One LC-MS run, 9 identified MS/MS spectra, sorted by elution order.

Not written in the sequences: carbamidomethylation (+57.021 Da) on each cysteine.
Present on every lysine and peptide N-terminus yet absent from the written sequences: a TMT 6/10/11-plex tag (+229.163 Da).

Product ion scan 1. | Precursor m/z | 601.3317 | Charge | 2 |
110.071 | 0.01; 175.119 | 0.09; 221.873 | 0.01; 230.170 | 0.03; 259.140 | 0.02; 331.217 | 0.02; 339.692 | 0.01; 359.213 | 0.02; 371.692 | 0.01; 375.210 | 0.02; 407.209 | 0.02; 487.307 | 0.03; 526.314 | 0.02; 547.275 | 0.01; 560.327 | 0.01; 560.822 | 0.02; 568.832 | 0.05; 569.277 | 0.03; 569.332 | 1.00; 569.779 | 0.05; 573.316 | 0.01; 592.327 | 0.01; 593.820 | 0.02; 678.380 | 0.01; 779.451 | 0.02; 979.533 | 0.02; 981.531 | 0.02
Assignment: EM(+15.99)VHALTR
Certainty: 90%
Formula: C48[13C]4H89N14[15N]O15S | Calculated monoisotopic mass: 1200.6488 Da | Precursor error: +0.1 ppm | Bonds covered: 4 of 7 | Organism: Oceanidesulfovibrio marinus
What each peak is: 110.071 = imm. H; 175.119 = y1; 230.170 = intact tag; 259.140 = y2-NH3; 331.217 = a1; 359.213 = b1; 371.692 = b4²⁺; 407.209 = b5²⁺; 569.332 = p-CH4SO²⁺; 592.327 = p-H2O²⁺; 678.380 = b4-CH4SO; 779.451 = y7-CH4SO

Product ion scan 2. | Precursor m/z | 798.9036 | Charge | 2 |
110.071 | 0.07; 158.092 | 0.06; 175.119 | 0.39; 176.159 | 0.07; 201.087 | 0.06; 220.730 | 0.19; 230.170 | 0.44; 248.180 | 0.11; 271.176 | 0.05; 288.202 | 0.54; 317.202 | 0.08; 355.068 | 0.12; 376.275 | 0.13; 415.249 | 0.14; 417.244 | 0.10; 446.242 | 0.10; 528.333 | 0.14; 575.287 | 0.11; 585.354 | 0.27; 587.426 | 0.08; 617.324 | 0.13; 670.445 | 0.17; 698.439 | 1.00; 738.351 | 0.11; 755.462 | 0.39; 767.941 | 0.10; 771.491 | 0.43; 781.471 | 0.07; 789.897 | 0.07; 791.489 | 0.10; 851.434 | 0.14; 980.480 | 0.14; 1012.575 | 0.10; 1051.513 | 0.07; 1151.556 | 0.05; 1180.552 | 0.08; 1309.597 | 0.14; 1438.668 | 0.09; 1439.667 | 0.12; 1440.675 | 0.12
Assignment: SEEYIEAEEIR
Certainty: 99%
Formula: C66[13C]4H110N15[15N]O26 | Calculated monoisotopic mass: 1595.7882 Da | Precursor error: +2.8 ppm | Bonds covered: 10 of 10 | Organism: Oceanidesulfovibrio marinus
What each peak is: 158.092 = y1-NH3; 175.119 = y1; 230.170 = intact tag; 271.176 = y2-NH3; 288.202 = y2; 317.202 = b1; 417.244 = y3; 446.242 = b2; 575.287 = b3; 617.324 = y5; 738.351 = b4; 789.897 = p-H2O²⁺; 851.434 = b5; 980.480 = b6; 1051.513 = b7; 1151.556 = y9; 1180.552 = b8; 1309.597 = b9

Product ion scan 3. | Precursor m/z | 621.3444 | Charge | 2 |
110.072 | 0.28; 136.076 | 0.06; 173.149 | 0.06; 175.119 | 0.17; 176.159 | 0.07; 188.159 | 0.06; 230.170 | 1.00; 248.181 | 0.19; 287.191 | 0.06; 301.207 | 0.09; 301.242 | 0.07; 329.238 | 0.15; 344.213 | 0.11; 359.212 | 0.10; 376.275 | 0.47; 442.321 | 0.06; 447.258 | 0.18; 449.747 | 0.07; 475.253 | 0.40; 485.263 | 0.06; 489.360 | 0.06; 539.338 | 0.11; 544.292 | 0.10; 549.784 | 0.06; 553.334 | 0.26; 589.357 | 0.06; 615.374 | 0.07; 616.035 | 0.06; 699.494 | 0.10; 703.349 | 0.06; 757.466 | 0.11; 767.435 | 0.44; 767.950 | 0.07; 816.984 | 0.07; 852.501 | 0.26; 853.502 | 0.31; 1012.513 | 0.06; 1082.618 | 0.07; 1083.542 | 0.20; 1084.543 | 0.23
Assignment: GGMPMYK
Certainty: 99%
Formula: C50[13C]8H94N10[15N]2O13S2 | Calculated monoisotopic mass: 1240.6714 Da | Precursor error: +2.3 ppm | Bonds covered: 5 of 6
What each peak is: 136.076 = imm. Y; 230.170 = intact tag; 287.191 = b1; 344.213 = b2; 376.275 = y1; 447.258 = a3; 475.253 = b3; 539.338 = y2; 703.349 = b5; 767.435 = y4

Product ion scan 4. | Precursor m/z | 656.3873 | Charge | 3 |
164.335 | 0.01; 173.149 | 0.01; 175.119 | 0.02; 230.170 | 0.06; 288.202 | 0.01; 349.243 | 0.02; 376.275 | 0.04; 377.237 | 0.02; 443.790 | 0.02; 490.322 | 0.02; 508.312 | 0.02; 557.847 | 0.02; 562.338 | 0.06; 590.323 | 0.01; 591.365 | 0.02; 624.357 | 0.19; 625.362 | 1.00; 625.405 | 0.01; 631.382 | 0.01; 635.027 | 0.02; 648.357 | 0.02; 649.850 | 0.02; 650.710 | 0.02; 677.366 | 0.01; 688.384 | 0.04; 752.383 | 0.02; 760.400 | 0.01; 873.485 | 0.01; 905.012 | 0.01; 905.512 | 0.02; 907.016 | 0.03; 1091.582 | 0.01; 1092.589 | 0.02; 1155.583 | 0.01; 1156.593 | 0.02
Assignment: AKVEEVFDNTK
Certainty: 90%
Formula: C80[13C]12H150N17[15N]3O26 | Calculated monoisotopic mass: 1966.1344 Da | Precursor error: +2.9 ppm | Bonds covered: 6 of 10
What each peak is: 230.170 = intact tag; 376.275 = y1; 443.790 = b4²⁺; 508.312 = b5²⁺; 557.847 = b6²⁺; 591.365 = y3; 631.382 = b7²⁺; 650.710 = p-NH3³⁺; 688.384 = y4-H2O

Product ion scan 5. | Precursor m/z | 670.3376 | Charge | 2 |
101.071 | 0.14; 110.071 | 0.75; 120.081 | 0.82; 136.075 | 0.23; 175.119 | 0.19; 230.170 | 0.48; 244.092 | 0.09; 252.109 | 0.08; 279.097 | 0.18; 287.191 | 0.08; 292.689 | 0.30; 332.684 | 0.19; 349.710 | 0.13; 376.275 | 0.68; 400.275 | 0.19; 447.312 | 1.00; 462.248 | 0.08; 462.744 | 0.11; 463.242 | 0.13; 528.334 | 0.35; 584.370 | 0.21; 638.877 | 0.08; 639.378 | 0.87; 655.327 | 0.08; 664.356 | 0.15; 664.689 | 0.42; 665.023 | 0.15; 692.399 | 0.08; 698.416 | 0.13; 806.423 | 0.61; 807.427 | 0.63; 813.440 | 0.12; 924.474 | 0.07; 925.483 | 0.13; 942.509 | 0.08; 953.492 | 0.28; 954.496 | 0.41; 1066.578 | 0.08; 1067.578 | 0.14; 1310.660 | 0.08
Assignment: YFDELMHR
Certainty: 90%
Formula: C58[13C]4H91N14[15N]O16S | Calculated monoisotopic mass: 1338.6593 Da | Precursor error: +1.0 ppm | Bonds covered: 2 of 7
What each peak is: 110.071 = imm. H; 120.081 = imm. F; 136.075 = imm. Y; 175.119 = y1; 230.170 = intact tag; 655.327 = b3

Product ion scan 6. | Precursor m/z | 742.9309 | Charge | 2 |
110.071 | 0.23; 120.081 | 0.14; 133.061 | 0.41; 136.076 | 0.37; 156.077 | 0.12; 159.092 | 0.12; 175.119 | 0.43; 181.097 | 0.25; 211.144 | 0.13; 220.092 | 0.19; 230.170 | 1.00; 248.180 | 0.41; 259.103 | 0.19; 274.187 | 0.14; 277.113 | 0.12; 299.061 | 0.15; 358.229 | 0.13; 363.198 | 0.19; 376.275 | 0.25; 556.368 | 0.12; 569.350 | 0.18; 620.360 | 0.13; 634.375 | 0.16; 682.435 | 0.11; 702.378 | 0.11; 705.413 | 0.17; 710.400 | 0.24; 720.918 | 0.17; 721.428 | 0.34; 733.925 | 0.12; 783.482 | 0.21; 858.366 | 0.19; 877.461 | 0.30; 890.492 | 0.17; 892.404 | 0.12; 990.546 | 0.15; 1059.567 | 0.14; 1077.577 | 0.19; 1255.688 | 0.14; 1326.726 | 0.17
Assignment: PIELTPLESTR
Certainty: 99%
Formula: C63[13C]4H114N15[15N]O21 | Calculated monoisotopic mass: 1483.8449 Da | Precursor error: +1.6 ppm | Bonds covered: 5 of 10 | Organism: Oceanidesulfovibrio marinus
What each peak is: 175.119 = y1; 230.170 = intact tag; 363.198 = y3; 569.350 = b3; 682.435 = b4; 702.378 = y6; 733.925 = p-H2O²⁺; 783.482 = b5

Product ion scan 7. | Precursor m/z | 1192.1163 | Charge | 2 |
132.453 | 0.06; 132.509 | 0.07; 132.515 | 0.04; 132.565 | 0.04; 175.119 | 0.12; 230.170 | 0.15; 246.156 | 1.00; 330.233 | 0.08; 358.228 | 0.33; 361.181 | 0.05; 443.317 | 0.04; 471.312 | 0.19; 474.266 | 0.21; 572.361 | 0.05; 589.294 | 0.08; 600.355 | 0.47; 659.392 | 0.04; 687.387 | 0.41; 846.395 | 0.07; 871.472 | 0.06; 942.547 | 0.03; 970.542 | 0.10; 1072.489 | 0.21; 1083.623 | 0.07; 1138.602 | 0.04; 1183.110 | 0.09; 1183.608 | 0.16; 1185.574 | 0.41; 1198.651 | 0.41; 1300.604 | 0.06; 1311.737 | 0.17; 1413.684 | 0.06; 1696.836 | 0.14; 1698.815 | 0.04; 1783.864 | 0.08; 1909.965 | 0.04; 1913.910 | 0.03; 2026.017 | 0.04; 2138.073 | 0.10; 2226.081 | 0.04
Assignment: QLESPSVLDLPEQEDIDAR
Certainty: 99%
Formula: C99[13C]4H168N25[15N]O38 | Calculated monoisotopic mass: 2382.2117 Da | Precursor error: +2.6 ppm | Bonds covered: 15 of 18 | Organism: Oceanidesulfovibrio marinus
What each peak is: 175.119 = y1; 230.170 = intact tag; 246.156 = y2; 330.233 = a1; 358.228 = b1; 361.181 = y3; 443.317 = a2; 471.312 = b2; 474.266 = y4; 572.361 = a3; 589.294 = y5; 600.355 = b3; 659.392 = a4; 687.387 = b4; 846.395 = y7; 871.472 = b6; 942.547 = a7; 970.542 = b7; 1072.489 = y9; 1083.623 = b8; 1183.110 = p-H2O²⁺; 1183.608 = p-NH3²⁺; 1185.574 = y10; 1198.651 = b9; 1300.604 = y11; 1311.737 = b10; 1413.684 = y12; 1696.836 = y15; 1783.864 = y16; 1909.965 = b15; 2138.073 = b17

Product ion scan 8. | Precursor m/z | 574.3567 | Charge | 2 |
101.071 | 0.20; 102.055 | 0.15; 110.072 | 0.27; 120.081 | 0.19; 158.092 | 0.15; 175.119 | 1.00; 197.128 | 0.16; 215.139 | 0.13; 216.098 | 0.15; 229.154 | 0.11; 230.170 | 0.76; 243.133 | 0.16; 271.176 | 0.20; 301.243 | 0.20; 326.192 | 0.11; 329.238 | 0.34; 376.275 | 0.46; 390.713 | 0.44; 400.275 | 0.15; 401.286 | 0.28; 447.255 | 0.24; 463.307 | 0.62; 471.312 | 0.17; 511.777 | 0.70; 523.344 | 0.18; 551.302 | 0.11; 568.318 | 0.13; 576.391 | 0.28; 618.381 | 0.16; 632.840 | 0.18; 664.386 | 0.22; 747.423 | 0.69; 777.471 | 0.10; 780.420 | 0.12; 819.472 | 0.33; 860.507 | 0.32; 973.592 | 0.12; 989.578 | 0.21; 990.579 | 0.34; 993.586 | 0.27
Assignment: VAAFEILR
Certainty: 99%
Formula: C51[13C]4H91N12[15N]O13 | Calculated monoisotopic mass: 1146.6964 Da | Precursor error: +2.1 ppm | Bonds covered: 7 of 7 | Organism: Oceanidesulfovibrio marinus
What each peak is: 102.055 = imm. E; 120.081 = imm. F; 158.092 = y1-NH3; 175.119 = y1; 230.170 = intact tag; 271.176 = y2-NH3; 301.243 = a1; 329.238 = b1; 400.275 = b2; 401.286 = y3; 471.312 = b3; 618.381 = b4; 747.423 = b5; 819.472 = y7; 860.507 = b6; 973.592 = b7

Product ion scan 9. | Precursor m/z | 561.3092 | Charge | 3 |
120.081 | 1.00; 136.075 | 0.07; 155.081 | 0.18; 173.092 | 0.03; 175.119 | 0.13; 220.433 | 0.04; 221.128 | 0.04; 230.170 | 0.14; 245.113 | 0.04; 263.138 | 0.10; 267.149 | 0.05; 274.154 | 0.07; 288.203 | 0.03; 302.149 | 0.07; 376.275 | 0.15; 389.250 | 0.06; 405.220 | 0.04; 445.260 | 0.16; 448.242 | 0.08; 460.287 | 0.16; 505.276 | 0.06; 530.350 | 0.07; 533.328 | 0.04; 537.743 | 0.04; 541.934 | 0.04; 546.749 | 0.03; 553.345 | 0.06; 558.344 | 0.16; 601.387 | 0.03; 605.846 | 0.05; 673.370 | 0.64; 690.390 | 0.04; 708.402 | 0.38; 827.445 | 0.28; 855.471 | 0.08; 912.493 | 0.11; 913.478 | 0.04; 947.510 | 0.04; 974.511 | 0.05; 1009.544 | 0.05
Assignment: TGGIDPGFFTATIR
Certainty: 99%
Formula: C74[13C]4H121N18[15N]O22 | Calculated monoisotopic mass: 1680.9038 Da | Precursor error: +1.2 ppm | Bonds covered: 10 of 13
What each peak is: 120.081 = imm. F; 155.081 = internal PG; 173.092 = internal TA; 175.119 = y1; 230.170 = intact tag; 288.203 = y2; 302.149 = internal PGF; 389.250 = y3; 445.260 = b3; 460.287 = y4; 505.276 = y9²⁺; 530.350 = a4; 558.344 = b4; 673.370 = b5; 690.390 = y6-H2O; 708.402 = y6; 827.445 = b7; 855.471 = y7; 912.493 = y8; 974.511 = b8; 1009.544 = y9

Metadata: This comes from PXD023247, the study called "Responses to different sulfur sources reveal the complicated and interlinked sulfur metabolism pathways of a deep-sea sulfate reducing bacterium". The sample is from Oceanidesulfovibrio marinus. A sulfate-reducing bacterium isolated from deep-sea cold seep sediment was grown in sulfate-reducing medium with different added sulfur sources (sulfate, thiosulfate, sulfite, sulfide) or incubated in situ at a cold seep versus the laboratory, and its proteome was compared by TMT-labelled quantitative proteomics. The runs are high-pH reverse-phase fractions of a pooled TMT-labelled peptide mixture. The sample: run type: fraction series; strain: CS1; material: cells. Proteins were cut into peptides with trypsin. Note that the data were acquired on Q Exactive Plus with HCD fragmentation.